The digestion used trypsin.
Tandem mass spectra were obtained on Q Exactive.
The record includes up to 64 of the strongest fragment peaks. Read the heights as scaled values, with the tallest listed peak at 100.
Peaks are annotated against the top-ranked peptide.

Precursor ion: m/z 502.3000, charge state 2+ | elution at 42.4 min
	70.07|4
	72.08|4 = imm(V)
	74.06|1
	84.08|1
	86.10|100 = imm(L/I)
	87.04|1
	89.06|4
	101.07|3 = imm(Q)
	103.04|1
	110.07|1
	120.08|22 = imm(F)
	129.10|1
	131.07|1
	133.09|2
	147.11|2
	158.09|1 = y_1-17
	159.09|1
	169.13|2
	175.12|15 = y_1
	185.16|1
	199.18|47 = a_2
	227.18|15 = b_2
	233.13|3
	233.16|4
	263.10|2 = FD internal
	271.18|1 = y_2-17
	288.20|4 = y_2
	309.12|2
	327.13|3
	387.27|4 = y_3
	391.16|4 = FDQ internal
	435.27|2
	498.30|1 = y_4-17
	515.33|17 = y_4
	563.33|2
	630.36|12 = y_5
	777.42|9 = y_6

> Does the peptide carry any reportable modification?
No.

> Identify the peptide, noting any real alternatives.
1. LLFDQVLR (prob. 0.99)

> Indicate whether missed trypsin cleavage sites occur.
None.